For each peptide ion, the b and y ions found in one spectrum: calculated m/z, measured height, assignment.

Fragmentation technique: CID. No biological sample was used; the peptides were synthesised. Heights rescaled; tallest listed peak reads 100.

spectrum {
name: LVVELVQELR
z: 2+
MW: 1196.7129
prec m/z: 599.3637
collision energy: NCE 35
1084.636 ... 2 y9, 1023.608 ... 16 b9, 985.568 ... 100 y8, 781.482 ... 25 b7, 542.822 ... 4 y9++, 493.287 ... 4 y8++,
441.271 ... 7 b4, 417.246 ... 32 y3, 213.160 ... 17 b2, 175.119 ... 4 y1
}

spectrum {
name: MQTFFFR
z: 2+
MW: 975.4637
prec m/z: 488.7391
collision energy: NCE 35
845.430 ... 7 y6, 717.372 ... 100 y5, 655.291 ... 2 b5, 616.324 ... 20 y4, 508.222 ... 1 b4, 469.256 ... 9 y3,
423.219 ... 5 y6++, 361.154 ... 9 b3, 322.187 ... 4 y2, 260.106 ... 34 b2, 175.119 ... 1 y1
}

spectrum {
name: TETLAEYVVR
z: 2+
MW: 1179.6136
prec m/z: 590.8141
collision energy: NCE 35
1006.509 ... 9 b9, 950.531 ... 100 y8, 907.441 ... 11 b8, 849.483 ... 34 y7, 808.372 ... 7 b7, 736.399 ... 98 y6,
665.362 ... 57 y5, 645.309 ... 13 b6, 540.290 ... 2 y9++, 536.319 ... 35 y4, 516.266 ... 14 b5, 475.769 ... 13 y8++,
445.229 ... 12 b4, 373.256 ... 15 y3, 333.184 ... 2 y5++, 332.145 ... 16 b3, 274.187 ... 16 y2, 231.098 ... 29 b2,
175.119 ... 3 y1
}

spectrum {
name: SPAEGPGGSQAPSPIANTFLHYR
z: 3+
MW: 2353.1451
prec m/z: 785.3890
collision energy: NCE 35
1415.743 ... 5 y12, 1333.638 ... 1 b15, 1318.690 ... 2 y11, 1231.658 ... 7 y10, 1134.605 ... 3 y9, 1123.501 ... 19 b13,
1090.524 ... 4 b22++, 1085.537 ... 19 y21++, 1050.019 ... 21 y20++, 1036.469 ... 3 b12, 1021.521 ... 20 y8, 1008.992 ... 8 b21++,
985.498 ... 100 y19++, 956.987 ... 92 y18++, 950.484 ... 17 y7, 939.417 ... 24 b11, 908.460 ... 4 y17++, 879.950 ... 16 y16++,
868.380 ... 7 b10, 851.439 ... 18 y15++, 836.441 ... 5 y6, 807.923 ... 6 y14++, 743.894 ... 15 y13++, 740.321 ... 14 b9,
735.394 ... 18 y5, 708.375 ... 44 y12++, 659.849 ... 6 y11++, 653.289 ... 8 b8, 616.333 ... 32 y10++, 596.267 ... 6 b7,
588.325 ... 10 y4, 567.806 ... 4 y9++, 539.246 ... 6 b6, 511.264 ... 5 y8++, 475.241 ... 11 y3, 442.193 ... 15 b5,
418.724 ... 4 y6++, 385.172 ... 15 b4, 368.200 ... 2 y5++, 338.182 ... 9 y2, 294.666 ... 2 y4++, 256.129 ... 7 b3,
238.124 ... 4 y3++
}